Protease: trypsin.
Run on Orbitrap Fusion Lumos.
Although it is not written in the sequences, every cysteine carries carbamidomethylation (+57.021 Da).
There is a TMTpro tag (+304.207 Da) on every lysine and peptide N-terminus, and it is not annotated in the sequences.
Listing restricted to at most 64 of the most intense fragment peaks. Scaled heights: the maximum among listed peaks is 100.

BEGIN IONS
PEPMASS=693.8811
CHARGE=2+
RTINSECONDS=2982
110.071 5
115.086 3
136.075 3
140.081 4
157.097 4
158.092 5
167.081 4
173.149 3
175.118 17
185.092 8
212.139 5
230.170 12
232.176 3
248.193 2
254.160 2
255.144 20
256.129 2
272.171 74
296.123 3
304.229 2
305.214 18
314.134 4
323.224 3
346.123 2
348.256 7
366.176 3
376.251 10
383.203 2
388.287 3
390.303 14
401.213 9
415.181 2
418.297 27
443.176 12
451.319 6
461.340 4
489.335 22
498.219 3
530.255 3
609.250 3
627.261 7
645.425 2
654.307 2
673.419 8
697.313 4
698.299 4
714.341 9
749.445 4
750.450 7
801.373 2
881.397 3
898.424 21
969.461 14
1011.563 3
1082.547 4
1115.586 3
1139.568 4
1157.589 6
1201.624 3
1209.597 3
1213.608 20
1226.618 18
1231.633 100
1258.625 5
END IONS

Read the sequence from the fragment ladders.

Precursor record: m/z 693.8811 | charge 2+ | neutral mass 1385.748 Da.

Reading the y ions from the C-terminus, with water plus a proton (19.018) as the start:
y1 175.118: +156.100 = R
y2 272.171: +97.053 = P
y3 401.213: +129.042 = E
y4 530.255: +129.042 = E
y6 714.341: +184.086 = a gap consistent with P + S
y7 801.373: +87.032 = S
y8 898.424: +97.051 = P
y9 969.461: +71.037 = A
End of the y ladder to MH+: 417.29 = L/I with the terminal +304.21

b series, read from the N-terminus, starting from a proton (1.007):
b1 418.297: +417.290 = L/I with the terminal +304.21
b2 489.335: +71.038 = A
b4 673.419: +184.084 = a gap consistent with P + S
b 1115.586: +442.167 = a gap of unknown composition
From the final b ion to the whole peptide (MH+ minus water): 253.16 = a gap consistent with P + R

Sequence with mass gaps: LAPS<gap 184.086>EEPR. Any L could be I.

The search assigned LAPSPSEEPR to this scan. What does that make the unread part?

184.086 Da is PS, whose residues add up to 184.085.
Total: 1385.748 Da calculated, 1385.748 Da from the precursor.

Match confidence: very high, 99%
Labelled peaks: 157.097 internal PS-CO, 158.092 y1-NH3, 167.081 internal PS-H2O, 175.118 y1, 185.092 internal PS, 254.160 y2-H2O, 255.144 y2-NH3, 256.129 internal APS, 272.171 y2, 296.123 internal PSE-H2O, 305.214 whole tag, 314.134 internal PSE, 346.123 internal SEE, 383.203 y3-H2O, 390.303 a1, 401.213 y3, 418.297 b1, 443.176 internal PSEE, 461.340 a2, 489.335 b2, 498.219 internal PSPSE, 530.255 y4, 627.261 internal PSPSEE, 645.425 a4, 673.419 b4, 697.313 y6-NH3, 714.341 y6, 801.373 y7, 881.397 y8-NH3, 898.424 y8, 969.461 y9, 1115.586 b8